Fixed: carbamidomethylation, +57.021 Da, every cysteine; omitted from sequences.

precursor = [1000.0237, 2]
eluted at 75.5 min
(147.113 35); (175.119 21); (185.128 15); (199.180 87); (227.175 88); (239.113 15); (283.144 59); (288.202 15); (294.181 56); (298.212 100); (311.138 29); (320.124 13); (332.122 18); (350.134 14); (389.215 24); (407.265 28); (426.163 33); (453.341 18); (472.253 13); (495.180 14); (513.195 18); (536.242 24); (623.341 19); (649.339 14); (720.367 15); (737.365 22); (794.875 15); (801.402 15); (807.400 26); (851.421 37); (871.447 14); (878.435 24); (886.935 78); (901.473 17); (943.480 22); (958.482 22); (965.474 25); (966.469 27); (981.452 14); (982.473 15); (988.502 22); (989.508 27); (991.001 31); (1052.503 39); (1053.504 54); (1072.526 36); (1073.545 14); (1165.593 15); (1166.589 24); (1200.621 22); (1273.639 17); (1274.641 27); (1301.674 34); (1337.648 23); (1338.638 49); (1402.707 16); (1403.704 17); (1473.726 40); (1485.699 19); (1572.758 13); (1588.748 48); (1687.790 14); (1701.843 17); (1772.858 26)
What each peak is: {"147.113": "y1 +K", "294.181": "y2 +F", "407.265": "y3 +L", "623.341": "y5 +SE", "871.447": "y7 +TF", "958.482": "y8 +S", "1072.526": "y9 +N", "1200.621": "y10 +K", "1301.674": "y11 +T", "1473.726": "y13 +GD", "737.365": "y13++", "1588.748": "y14 +D", "794.875": "y14++", "1701.843": "y15 +L", "851.421": "y15++", "1772.858": "y16 +A", "886.935": "y16++", "943.480": "y17++ +I", "227.175": "b2 +II", "298.212": "b3 +A", "878.435": "y16-NH3++", "199.180": "a2", "991.001": "p-H2O++", "185.128": "internal IA"}
Proposed sequence: IIALDGDTKNSTFSELFK (confident)
PTMs: none
Elemental formula: C90H143N21O30
Bond coverage: 14 of 17
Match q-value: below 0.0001
Protein match: Transketolase (Tkt, P40142)
Protein positions: 335-352
Species: Mus musculus
Probably mixed in: YFDSFGDLSSASAIM(ox)GNAK, charge 2, m/z 998.95; its peaks: b2 311.138, y4 389.215, b3 426.163, b4 513.195, y7 720.367, y8 807.400, y10 965.474, y11 1052.503, y12 1165.593

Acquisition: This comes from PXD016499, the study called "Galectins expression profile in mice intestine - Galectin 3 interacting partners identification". Sample species: Mus musculus. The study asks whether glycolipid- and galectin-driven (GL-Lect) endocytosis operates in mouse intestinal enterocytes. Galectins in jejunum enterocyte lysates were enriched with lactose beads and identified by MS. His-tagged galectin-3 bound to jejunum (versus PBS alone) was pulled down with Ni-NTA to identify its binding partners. Sample conditions: strain: C57BL/6; material: jejunum enterocytes. Digestion: trypsin. Fragmentation was carried out by HCD.